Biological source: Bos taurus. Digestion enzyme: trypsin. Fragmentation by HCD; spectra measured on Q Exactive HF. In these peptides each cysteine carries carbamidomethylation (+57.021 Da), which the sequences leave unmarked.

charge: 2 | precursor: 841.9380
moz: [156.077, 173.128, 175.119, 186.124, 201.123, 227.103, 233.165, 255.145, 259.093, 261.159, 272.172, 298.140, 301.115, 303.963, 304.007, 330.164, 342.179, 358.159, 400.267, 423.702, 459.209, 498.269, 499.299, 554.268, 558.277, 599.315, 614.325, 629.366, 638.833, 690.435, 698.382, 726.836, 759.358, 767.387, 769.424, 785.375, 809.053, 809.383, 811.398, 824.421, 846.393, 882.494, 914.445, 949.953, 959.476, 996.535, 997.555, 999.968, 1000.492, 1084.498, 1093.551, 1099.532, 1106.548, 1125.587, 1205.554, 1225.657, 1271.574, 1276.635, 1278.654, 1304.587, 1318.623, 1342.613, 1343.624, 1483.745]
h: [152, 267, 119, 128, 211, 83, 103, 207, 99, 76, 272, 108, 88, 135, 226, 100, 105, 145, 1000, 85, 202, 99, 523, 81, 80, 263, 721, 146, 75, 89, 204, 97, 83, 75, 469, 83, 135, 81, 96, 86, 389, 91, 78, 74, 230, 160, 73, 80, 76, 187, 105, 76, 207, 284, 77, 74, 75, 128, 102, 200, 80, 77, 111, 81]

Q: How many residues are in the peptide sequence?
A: Peptide length = 16 residues.

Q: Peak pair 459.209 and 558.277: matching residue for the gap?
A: The gap comes to 99.068. The residue that fits is valine (V), residue mass 99.068.

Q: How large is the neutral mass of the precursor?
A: Computed: 1681.861 Da. Method: (m/z − 1.00728) × 2.

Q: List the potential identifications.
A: TVEEVENIAVTSGVVH
P(correct): 99%

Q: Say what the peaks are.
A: 156.077 is y1; 173.128 is a2; 201.123 is b2; 255.145 is y2; 330.164 is b3; 358.159 is VEE internal; 459.209 is b4; 498.269 is y5; 558.277 is b5; 599.315 is y6; 698.382 is y7; 769.424 is y8; 914.445 is b8; 1125.587 is y11

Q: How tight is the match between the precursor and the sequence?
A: The expected m/z is 841.9334, making the error +5.4 ppm.